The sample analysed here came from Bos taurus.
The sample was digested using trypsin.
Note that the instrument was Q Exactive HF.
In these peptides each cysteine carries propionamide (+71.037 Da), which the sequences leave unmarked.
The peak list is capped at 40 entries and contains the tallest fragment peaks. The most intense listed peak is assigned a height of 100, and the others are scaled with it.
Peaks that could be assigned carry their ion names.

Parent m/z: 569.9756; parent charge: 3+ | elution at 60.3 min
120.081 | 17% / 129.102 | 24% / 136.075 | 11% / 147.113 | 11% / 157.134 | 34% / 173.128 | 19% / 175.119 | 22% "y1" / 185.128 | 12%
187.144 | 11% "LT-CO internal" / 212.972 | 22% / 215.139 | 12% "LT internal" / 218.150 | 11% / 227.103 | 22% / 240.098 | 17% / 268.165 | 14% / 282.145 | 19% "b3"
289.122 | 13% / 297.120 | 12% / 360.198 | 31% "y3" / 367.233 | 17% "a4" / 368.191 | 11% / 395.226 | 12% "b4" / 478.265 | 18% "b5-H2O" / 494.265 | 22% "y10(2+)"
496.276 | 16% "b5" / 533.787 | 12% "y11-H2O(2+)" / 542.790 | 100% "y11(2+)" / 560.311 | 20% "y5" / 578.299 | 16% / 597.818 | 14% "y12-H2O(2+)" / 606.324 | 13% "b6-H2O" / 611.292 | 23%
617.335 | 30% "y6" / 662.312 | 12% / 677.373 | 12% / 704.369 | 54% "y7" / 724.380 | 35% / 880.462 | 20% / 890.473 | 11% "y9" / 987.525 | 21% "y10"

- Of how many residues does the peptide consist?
  Length: 17 residues.

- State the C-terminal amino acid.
  R, arginine.

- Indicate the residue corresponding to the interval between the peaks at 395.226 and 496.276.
  With a residue mass of 101.048, threonine (T) matches the gap of 101.050.

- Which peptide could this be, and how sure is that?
  1. [Gln->pyro-Glu]-QAVLTQPPSVSGSLGQR 0.90